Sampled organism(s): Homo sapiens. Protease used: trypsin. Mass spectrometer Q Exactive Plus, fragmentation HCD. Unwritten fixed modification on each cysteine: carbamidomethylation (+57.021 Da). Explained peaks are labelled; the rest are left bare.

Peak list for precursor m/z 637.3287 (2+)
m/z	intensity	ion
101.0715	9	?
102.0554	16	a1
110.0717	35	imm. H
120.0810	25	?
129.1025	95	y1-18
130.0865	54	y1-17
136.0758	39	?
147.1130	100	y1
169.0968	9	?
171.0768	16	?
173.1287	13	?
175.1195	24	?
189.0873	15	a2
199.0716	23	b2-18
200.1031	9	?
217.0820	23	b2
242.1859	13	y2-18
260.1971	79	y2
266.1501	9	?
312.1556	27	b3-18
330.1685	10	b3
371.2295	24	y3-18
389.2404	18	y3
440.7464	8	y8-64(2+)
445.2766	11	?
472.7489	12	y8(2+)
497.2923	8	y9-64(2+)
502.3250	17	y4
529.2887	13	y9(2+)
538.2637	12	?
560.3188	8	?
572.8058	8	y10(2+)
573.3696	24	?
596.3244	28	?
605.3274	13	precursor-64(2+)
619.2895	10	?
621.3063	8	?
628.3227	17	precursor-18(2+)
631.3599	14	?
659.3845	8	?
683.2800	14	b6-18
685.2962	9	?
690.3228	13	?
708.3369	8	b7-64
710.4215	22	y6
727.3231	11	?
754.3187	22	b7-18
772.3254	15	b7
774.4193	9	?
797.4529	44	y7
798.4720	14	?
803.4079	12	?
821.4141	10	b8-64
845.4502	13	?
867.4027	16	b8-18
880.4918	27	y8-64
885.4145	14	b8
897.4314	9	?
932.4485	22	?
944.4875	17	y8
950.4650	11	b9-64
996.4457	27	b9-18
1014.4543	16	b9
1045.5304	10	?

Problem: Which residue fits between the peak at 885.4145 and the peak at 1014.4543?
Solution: The spacing of 129.0398 matches glutamate (E), whose residue mass is 129.0426.

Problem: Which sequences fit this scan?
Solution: ESLM[+15.9949]SHAIELK - 0.99